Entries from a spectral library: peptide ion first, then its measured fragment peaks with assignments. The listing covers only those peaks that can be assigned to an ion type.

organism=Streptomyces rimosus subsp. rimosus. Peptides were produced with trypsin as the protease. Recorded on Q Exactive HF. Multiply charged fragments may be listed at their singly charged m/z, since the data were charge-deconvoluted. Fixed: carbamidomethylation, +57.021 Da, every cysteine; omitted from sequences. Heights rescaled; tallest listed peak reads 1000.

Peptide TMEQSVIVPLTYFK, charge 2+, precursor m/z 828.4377
	120.081: 272 = immonium F
	129.103: 157 = y(1)-H2O
	136.076: 248 = immonium Y
	147.113: 104 = y(1)
	183.149: 115 = internal PL-CO
	197.129: 88 = internal VP
	205.101: 452 = a(2)
	211.144: 107 = internal PL
	233.096: 254 = b(2)
	240.098: 107 = internal EQ-H2O
	258.109: 114 = internal EQ
	294.182: 154 = y(2)
	362.139: 105 = b(3)
	457.250: 147 = y(3)
	558.296: 132 = y(4)
	768.431: 1000 = y(6)
	867.502: 276 = y(7)
	980.593: 340 = y(8)
	1079.654: 166 = y(9)
	1166.689: 200 = y(10)
Conf.: 0.99

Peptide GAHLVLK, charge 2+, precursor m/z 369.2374
	72.082: 254 = immonium V
	84.082: 689 = immonium K-NH3
	86.097: 1000 = immonium L/I
	101.072: 227 = a(2)
	110.072: 783 = immonium H
	129.066: 75 = b(2)
	129.103: 653 = y(1)-H2O
	130.087: 501 = y(1)-NH3
	147.113: 475 = y(1)
	213.160: 76 = internal LV
	248.115: 81 = b(3)-H2O
	251.150: 197 = internal HL
	260.197: 183 = y(2)
	266.126: 317 = b(3)
	340.726: 77 = y(6)^2
	350.219: 84 = internal HLV
	379.209: 343 = b(4)
	472.351: 116 = y(4)
	478.282: 216 = b(5)
	609.410: 412 = y(5)
Conf.: 0.99

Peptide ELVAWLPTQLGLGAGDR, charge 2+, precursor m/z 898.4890
	159.092: 86 = immonium W
	171.113: 21 = internal VA
	175.120: 77 = y(1)
	215.140: 69 = a(2)
	243.135: 129 = b(2)
	258.125: 73 = internal AW
	324.192: 75 = b(3)-H2O
	342.204: 103 = b(3)
	357.192: 31 = internal VAW
	371.208: 22 = internal AWL
	395.231: 43 = b(4)-H2O
	413.241: 70 = b(4)
	475.228: 33 = y(5)
	571.329: 39 = a(5)
	581.313: 27 = b(5)-H2O
	599.323: 74 = b(5)
	645.334: 65 = y(7)
	712.404: 41 = b(6)
	758.419: 43 = y(8)
	886.477: 20 = y(9)
	987.526: 32 = y(10)
	1066.570: 28 = y(11)-H2O
	1067.557: 33 = y(11)-NH3
	1084.578: 1000 = y(11)
	1197.663: 276 = y(12)
	1383.742: 167 = y(13)
	1454.781: 107 = y(14)
Conf.: 0.99

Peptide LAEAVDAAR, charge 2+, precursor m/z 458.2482
	72.082: 749 = immonium V
	86.097: 1000 = immonium L/I
	102.056: 104 = immonium E
	157.134: 366 = a(2)
	175.120: 329 = y(1)
	185.129: 250 = b(2)
	201.088: 93 = internal AE
	286.140: 67 = internal AVD
	317.194: 177 = y(3)
	357.177: 65 = internal AVDA
	432.222: 143 = y(4)
	531.291: 114 = y(5)
	602.326: 224 = y(6)
	731.371: 299 = y(7)
	802.408: 185 = y(8)
Conf.: 0.99

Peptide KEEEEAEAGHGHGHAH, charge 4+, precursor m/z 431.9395
	156.077: 1000 = y(1)
	227.115: 230 = y(2)
	376.670: 130 = y(7)^2
	421.193: 116 = y(4)
	498.220: 153 = b(4)-H2O
	516.232: 271 = b(4)
	558.256: 101 = y(5)
	615.275: 371 = y(6)
	627.261: 155 = b(5)-H2O
	645.275: 289 = b(5)
	716.312: 157 = b(6)
	809.356: 224 = y(8)
	880.395: 414 = y(9)
	991.426: 368 = y(10)-H2O
	1009.436: 161 = y(10)
Conf.: 0.99

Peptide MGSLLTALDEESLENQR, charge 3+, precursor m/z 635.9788
	173.129: 409 = internal SL-CO
	175.120: 535 = y(1)
	201.124: 311 = internal SL
	215.139: 181 = internal LT
	217.082: 175 = internal ES
	229.118: 202 = internal LD
	240.135: 315 = internal GSL-H2O
	245.077: 224 = internal DE
	258.091: 173 = b(3)-H2O
	258.145: 235 = internal GSL
	303.178: 123 = y(2)
	417.222: 484 = y(3)
	546.265: 959 = y(4)
	659.350: 481 = y(5)
	746.381: 1000 = y(6)
	875.426: 478 = y(7)
	1004.473: 220 = y(8)
	1119.500: 368 = y(9)
Conf.: 0.99